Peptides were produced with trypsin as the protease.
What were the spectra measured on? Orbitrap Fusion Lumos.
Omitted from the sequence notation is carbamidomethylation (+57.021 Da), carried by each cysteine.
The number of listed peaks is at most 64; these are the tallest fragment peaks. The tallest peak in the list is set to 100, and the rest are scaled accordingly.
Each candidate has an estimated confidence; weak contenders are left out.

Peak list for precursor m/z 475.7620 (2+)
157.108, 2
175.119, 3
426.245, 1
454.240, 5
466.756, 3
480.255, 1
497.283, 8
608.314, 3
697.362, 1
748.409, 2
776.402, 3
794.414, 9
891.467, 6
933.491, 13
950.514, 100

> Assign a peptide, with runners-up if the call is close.
RPAEPGPAR - 99%

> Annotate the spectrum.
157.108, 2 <y1-H2O>
175.119, 3 <y1>
426.245, 1 <a4>
454.240, 5 <b4>
466.756, 3 <parent-H2O²⁺>
480.255, 1 <y5-NH3>
497.283, 8 <y5>
608.314, 3 <b6>
697.362, 1 <y7>
748.409, 2 <a8>
776.402, 3 <b8>
794.414, 9 <y8>
891.467, 6 <?>
933.491, 13 <?>
950.514, 100 <parent>

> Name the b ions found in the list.
b4, b6 and b8.

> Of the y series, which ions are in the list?
y1, y5, y7 and y8.

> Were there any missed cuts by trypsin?
No missed cleavages.